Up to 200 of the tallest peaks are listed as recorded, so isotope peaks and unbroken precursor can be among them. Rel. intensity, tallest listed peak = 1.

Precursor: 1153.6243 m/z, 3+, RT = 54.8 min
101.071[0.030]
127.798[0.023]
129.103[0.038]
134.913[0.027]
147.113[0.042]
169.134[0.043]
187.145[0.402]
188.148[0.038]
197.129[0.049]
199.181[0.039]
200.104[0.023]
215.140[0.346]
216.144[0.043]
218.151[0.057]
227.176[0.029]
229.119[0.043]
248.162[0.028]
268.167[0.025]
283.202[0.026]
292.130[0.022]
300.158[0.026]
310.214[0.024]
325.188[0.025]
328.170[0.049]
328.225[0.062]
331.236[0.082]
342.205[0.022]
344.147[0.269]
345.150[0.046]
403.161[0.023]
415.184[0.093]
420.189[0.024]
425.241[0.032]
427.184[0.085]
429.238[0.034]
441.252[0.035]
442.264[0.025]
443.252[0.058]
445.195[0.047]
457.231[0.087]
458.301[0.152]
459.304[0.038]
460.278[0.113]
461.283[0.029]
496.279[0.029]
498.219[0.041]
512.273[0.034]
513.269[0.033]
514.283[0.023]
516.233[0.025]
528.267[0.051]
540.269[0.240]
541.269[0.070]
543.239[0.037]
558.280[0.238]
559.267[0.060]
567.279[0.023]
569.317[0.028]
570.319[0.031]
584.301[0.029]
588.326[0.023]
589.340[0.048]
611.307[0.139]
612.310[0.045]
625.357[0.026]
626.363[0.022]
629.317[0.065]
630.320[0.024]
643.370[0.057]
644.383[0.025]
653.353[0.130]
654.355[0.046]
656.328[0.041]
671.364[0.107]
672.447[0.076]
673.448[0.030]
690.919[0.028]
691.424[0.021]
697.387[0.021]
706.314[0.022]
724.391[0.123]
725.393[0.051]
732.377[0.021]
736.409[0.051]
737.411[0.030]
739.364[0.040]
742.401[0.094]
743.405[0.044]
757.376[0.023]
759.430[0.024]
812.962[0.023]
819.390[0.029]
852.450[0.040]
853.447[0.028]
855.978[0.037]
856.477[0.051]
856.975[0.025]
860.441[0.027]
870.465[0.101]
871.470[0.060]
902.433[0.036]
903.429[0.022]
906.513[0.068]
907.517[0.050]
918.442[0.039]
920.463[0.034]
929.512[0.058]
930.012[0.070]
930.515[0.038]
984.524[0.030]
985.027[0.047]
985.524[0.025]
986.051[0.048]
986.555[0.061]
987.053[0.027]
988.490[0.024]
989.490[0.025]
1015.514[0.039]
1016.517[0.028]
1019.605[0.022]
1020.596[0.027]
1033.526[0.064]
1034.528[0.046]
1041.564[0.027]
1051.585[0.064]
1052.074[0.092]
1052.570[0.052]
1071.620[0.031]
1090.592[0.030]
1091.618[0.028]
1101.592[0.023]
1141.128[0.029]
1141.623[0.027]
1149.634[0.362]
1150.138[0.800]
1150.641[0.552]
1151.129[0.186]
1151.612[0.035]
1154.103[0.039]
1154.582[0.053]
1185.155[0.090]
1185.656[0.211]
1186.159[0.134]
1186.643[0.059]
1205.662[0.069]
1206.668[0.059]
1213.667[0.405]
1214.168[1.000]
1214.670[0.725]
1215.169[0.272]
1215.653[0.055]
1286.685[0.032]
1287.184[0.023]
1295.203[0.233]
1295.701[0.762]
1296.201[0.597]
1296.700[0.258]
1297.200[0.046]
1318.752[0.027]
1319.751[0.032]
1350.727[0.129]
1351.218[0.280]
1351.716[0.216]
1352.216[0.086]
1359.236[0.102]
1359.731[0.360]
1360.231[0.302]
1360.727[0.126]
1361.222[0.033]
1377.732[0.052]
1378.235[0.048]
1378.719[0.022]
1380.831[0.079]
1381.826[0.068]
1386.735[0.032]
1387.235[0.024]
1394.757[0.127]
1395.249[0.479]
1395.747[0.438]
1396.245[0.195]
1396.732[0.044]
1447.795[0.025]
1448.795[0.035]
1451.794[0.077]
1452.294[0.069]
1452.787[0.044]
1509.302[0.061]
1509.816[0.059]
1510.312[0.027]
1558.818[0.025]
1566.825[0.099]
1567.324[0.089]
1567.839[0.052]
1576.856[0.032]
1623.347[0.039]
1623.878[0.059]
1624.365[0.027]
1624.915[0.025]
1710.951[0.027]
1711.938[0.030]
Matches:
1) TIIDDLAQYGAPVMLFSGGEPLVRQDLVELAK | firm, 99%
Elemental formula: C156H252N38O48S
Monoisotopic mass: 3457.8167 Da
Precursor error: +9.9 ppm
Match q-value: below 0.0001
Residues the ladder does not order: T1-I2, P12-M14, S17-E20, P21-V23, R24-V28
Peak annotations:
y1+	147.11
y2+	218.15
y3+	331.24
y4+	460.28
y9+	1071.62
y12+	1380.83
y12++	690.92
y16+	1710.95
y16++	855.98
y17++	929.51
y18++	986.05
y21++	1149.63
y22++	1185.16
y23++	1213.67
y24++	1295.20
y25++	1359.24
y26++	1394.76
b2+	215.14
b3+	328.23
b4+	443.25
b5+	558.28
b6+	671.36
b7+	742.40
b8+	870.47
b9+	1033.53
y1-H2O+	129.10
y4-H2O+	442.26
y21-NH3++	1141.13
y24-NH3++	1286.69
b2-H2O+	197.13
b3-H2O+	310.21
b4-H2O+	425.24
b5-H2O+	540.27
b6-H2O+	653.35
b7-H2O+	724.39
b8-H2O+	852.45
b9-H2O+	1015.51
a2+	187.15
a6+	643.37
APV internal	268.17
YGA internal	292.13
DLA internal	300.16
GAPV internal	325.19
PVM internal	328.17
IID internal	342.21
IDD internal	344.15
DDLA internal	415.18
AQYG internal	420.19
PVML internal	441.25
IIDD internal	457.23
PVMLF internal	588.33
imm(Q)	101.07
a2+ iso1	188.15
b2+ iso1	216.14
IDD internal iso1	345.15
y4+ iso1	461.28
b5-H2O+ iso1	541.27
b6-H2O+ iso1	654.36
y12++ iso1	691.42
b7-H2O+ iso1	725.39
b7+ iso1	743.41
b8-H2O+ iso1	853.45
y16++ iso1	856.48
y16++ iso2	856.98
b8+ iso1	871.47
y17++ iso1	930.01
y17++ iso2	930.52
y18++ iso1	986.56
y18++ iso2	987.05
b9-H2O+ iso1	1016.52
b9+ iso1	1034.53
y21-NH3++ iso1	1141.62
y21++ iso1	1150.14
y21++ iso2	1150.64
y22++ iso1	1185.66
y22++ iso2	1186.16
y23++ iso1	1214.17
y23++ iso2	1214.67
y23++ iso3	1215.17
y24-NH3++ iso1	1287.18
y12+ iso1	1381.83

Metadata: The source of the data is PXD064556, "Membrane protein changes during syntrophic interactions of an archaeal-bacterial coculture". The study's record names Nitratidesulfovibrio vulgaris str. Hildenborough and Methanococcus maripaludis S2. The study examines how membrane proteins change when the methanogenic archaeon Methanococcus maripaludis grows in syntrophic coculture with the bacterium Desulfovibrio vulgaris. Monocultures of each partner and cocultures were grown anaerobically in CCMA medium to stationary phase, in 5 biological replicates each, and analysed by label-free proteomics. Recorded for this sample: material: whole cells; medium: CCMA medium, anaerobic, 37 °C; time: stationary phase. Proteolysis: trypsin. Run on Orbitrap Exploris 480, fragmented with HCD.